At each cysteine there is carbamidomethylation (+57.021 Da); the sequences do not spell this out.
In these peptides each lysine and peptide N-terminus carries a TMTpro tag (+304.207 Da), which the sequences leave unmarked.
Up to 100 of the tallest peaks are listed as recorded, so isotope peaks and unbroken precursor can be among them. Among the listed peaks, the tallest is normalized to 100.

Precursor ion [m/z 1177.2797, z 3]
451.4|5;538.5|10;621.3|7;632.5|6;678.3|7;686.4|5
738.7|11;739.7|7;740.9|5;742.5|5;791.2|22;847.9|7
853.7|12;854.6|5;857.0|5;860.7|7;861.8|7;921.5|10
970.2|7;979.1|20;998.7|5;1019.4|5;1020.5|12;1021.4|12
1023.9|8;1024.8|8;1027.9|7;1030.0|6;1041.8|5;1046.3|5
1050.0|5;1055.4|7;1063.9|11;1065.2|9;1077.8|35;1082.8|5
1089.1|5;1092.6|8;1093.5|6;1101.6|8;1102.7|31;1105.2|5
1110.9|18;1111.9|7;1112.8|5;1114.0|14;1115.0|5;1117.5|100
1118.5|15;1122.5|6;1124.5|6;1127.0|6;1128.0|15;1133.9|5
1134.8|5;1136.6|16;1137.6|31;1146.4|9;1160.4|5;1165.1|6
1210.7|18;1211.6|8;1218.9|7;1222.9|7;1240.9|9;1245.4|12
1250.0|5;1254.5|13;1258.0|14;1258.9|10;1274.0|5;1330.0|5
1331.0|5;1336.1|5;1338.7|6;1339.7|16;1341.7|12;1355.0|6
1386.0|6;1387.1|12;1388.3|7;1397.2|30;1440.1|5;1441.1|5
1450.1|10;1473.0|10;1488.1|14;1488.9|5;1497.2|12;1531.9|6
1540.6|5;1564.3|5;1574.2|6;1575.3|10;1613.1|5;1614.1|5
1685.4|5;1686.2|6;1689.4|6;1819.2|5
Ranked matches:
1. VLDLDHN(+0.98)EISGTIEDTSGAFSGLDSLSK (confidence 80%)
Matched peaks: y(1) (451.4); y(2) (538.5); b(3) (632.5); y(4) (738.7); y(4) M+1 (739.7); y(5) (853.7); y(5) M+1 (854.6); b(5) (860.7); b(14)++ (921.5); b(15)++ (979.1); y(7) (1023.9); b(18)++ (1101.6); y(8) (1110.9); y(8) M+1 (1111.9); b(20)++ (1210.7); y(9)-NH3 (1240.9); b(21)-H2O++ (1245.4); b(21)++ (1254.5); y(9) (1258.0); y(9) M+1 (1258.9); y(23)++ (1336.1); b(9) (1355.0); y(11) (1386.0); y(25)++ (1450.1); y(12) (1473.0); b(26)-H2O++ (1488.1); b(26)++ (1497.2); b(27)++ (1540.6); y(27)++ (1564.3); y(13) (1574.2)

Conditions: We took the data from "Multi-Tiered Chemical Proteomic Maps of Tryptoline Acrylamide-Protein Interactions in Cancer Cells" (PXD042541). The sample derives from Homo sapiens. Sample conditions: strain: Ramos; material: cells. Digestion of the proteins employed trypsin. The fragments were produced by CID. Fragments were measured at unit resolution, so match them within 0.5 m/z.